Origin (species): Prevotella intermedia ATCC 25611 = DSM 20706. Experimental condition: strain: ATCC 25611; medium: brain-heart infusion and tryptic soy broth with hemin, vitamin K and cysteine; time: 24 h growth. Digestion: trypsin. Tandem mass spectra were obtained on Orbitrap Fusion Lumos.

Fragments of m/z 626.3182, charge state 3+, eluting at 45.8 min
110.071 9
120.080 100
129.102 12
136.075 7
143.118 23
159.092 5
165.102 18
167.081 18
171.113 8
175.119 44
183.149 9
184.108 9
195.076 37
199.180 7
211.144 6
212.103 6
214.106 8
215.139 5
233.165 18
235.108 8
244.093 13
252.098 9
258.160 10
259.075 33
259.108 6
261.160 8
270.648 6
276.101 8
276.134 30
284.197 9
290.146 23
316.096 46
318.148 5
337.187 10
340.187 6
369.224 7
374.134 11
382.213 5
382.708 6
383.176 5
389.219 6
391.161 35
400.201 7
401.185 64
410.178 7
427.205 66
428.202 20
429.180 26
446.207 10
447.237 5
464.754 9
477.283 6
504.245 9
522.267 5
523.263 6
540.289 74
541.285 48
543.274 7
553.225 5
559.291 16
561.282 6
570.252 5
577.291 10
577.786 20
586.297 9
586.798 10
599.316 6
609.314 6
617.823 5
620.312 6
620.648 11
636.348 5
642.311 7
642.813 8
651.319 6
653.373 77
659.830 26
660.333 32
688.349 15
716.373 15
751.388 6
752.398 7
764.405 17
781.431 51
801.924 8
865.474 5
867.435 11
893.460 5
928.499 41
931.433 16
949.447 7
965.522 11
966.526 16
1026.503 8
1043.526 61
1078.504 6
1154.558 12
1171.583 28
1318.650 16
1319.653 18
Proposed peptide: QM(+15.99)GIIFQDFQLLHDR (high, 99%)
Modifications: oxidation on M2; Calculated monoisotopic mass: 1875.9302 Da; Explained intensity: 74%; Bonds covered: 12 of 14; Neutral mass: 1875.933 Da
Matched peaks: 110.071 immonium H, 120.080 immonium F, 143.118 internal GI-CO, 171.113 internal GI, 175.119 y1, 212.103 b2-CH4SO, 214.106 y3++, 233.165 internal IF-CO, 244.093 internal QD, 259.075 b2-NH3, 261.160 internal IF, 270.648 y4++, 276.101 b2, 276.134 internal FQ, 284.197 internal GII, 290.146 y2, 316.096 b3-NH3, 318.148 internal M(+15.99)GI, 382.213 y6-H2O++, 382.708 y6-NH3++, 389.219 internal IFQ, 391.161 internal FQD, 410.178 y3-NH3, 427.205 y3, 429.180 b4-NH3, 446.207 b4, 464.754 y7++, 504.245 internal IFQD, 522.267 y8++, 523.263 y4-NH3, 540.289 y4, 541.285 b5-H2O, 559.291 b5, 577.291 y9-H2O++, 577.786 y9-NH3++, 586.297 y9++, 586.798 y9++ 13C, 620.312 prec-H2O+++, 620.648 prec-H2O+++ 13C, 636.348 y5-NH3, 651.319 y10-NH3++, 653.373 y5, 659.830 y10++, 660.333 y10++ 13C, 688.349 b6-H2O, 716.373 y11++, 764.405 y6-NH3, 781.431 y6, 928.499 y7, 931.433 b8-H2O, 949.447 b8, 1026.503 y8-NH3, 1043.526 y8, 1078.504 b9-H2O, 1154.558 y9-NH3, 1171.583 y9, 1318.650 y10, 1319.653 b11-H2O